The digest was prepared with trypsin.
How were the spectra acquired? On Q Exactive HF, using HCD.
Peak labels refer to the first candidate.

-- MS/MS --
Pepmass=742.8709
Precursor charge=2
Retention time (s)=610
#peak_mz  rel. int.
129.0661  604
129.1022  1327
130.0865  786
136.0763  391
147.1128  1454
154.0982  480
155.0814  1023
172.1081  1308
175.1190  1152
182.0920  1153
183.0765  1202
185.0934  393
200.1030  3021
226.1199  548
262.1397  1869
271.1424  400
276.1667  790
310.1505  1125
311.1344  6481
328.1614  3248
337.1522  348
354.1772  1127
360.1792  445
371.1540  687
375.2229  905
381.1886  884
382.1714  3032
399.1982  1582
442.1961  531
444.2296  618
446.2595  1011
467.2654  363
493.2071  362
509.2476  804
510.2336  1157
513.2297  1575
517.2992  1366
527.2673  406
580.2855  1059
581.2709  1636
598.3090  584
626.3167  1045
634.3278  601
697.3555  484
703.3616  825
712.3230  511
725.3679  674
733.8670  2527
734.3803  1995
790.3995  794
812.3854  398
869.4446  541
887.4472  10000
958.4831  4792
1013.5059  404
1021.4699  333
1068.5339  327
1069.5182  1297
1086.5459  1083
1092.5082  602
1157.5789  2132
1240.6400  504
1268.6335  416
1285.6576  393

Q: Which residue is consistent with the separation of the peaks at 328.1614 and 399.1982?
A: The match is alanine (A): gap 71.0368, residue mass 71.0371.

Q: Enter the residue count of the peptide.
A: It contains 15 residues.

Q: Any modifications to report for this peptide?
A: None to report.

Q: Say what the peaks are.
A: y(1) +K = 147.11; y(2) +D = 262.14; y(3) +I = 375.22; y(4) +A = 446.26; y(5) +A = 517.30; y(7) +GE = 703.36; y(8) +S = 790.40; y(9) +P = 887.45; y(9)++ = 444.23; y(10) +A = 958.48; y(11) +Q = 1086.55; y(12) +A = 1157.58; b(2) +QA = 200.10; b(3) +Q = 328.16; b(4) +A = 399.20; y(1)-H2O = 129.10; y(1)-NH3 = 130.09; y(11)-H2O = 1068.53; y(11)-NH3 = 1069.52; b(2)-H2O = 182.09; b(2)-NH3 = 183.08; b(3)-H2O = 310.15; b(3)-NH3 = 311.13; b(4)-H2O = 381.19; b(4)-NH3 = 382.17; b(5)-H2O = 509.25; b(5)-NH3 = 510.23; b(6)-H2O = 580.29; b(6)-NH3 = 581.27; b(11)-H2O = 1021.47; b(12)-H2O = 1092.51; a(2) = 172.11; prec-H2O++ = 733.87; int. PS = 185.09; int. AQA = 271.14; int. PSGE = 371.15; int. PSGEA = 442.20; int. PSGEAA = 513.23

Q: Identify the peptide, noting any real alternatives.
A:
1) QAQAQAPSGEAAIDK | near certain